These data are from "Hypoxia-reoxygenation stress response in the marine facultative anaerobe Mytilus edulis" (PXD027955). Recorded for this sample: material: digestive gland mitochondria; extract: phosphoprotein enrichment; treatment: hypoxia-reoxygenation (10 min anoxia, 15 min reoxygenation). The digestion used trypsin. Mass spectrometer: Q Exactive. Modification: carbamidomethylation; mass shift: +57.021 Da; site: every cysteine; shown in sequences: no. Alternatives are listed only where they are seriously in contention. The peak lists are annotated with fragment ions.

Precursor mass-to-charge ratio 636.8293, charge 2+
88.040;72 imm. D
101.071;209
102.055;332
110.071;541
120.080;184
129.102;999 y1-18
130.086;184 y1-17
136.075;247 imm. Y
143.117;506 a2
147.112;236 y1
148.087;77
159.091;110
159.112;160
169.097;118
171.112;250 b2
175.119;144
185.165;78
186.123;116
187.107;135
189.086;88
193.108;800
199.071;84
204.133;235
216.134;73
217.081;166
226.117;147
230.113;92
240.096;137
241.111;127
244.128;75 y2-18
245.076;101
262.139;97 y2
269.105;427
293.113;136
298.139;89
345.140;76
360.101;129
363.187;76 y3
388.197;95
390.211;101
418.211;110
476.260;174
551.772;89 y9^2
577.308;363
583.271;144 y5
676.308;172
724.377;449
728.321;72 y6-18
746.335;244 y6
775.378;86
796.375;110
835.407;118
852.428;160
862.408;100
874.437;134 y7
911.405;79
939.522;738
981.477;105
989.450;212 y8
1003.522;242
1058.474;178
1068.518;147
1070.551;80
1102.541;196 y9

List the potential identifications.
AVLDKYGYTDK, probability 0.99

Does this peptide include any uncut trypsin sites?
Total missed: 1 (after K5).

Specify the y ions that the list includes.
y1, y2, y3, y5, y6, y7, y8 and y9.